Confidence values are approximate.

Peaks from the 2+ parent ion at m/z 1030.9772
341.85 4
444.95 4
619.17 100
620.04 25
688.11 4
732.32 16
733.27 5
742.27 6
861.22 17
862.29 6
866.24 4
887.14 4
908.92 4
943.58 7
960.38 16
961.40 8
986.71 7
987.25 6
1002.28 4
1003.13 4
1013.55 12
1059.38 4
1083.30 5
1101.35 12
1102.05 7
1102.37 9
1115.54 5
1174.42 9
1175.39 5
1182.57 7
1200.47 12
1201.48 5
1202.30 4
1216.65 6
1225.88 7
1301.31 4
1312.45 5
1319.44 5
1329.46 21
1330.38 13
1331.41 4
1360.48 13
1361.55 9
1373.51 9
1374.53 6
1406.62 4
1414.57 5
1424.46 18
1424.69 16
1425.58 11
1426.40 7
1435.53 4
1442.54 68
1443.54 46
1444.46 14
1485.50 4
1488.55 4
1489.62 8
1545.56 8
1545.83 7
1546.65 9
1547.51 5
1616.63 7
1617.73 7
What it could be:
1) DESLGAQWDVVEIPEDMK [firm, 99%]
Modifications: none | Elemental formula: C89H137N21O33S | Theoretical neutral mass: 2059.9408 Da | Error: -0.5 ppm | Intensity explained: 69% | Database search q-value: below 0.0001 | Measured neutral mass: 2059.940 Da | Residues whose order the peaks leave open: D1-E2, S3-L4, G5-A6, P14-K18
Annotation:
* 444.95 = b4
* 619.17 = y5
* 620.04 = y5 isotope
* 732.32 = y6
* 733.27 = y6 isotope
* 861.22 = y7
* 862.29 = y7 isotope
* 887.14 = b8
* 908.92 = y16++
* 960.38 = y8
* 961.40 = y8 isotope
* 1002.28 = b9
* 1059.38 = y9
* 1083.30 = b10-H2O
* 1101.35 = b10
* 1174.42 = y10
* 1175.39 = y10 isotope
* 1182.57 = b11-H2O
* 1200.47 = b11
* 1201.48 = b11 isotope
* 1312.45 = b12-NH3
* 1329.46 = b12
* 1330.38 = b12 isotope
* 1360.48 = y11
* 1361.55 = y11 isotope
* 1414.57 = a13
* 1424.46 = b13-H2O
* 1442.54 = b13
* 1443.54 = b13 isotope
* 1488.55 = y12
* 1616.63 = y14
* 1617.73 = y14 isotope

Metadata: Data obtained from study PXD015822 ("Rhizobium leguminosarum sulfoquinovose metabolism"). Sample origin: Rhizobium cf. leguminosarum. Experimental condition: material: whole cell lysate; treatment: sulfoquinovose. Proteins were cut into peptides with trypsin. MS2 spectra: CID, acquired on LTQ Orbitrap Elite. Low-resolution MS/MS; allow 0.5 m/z on fragment masses.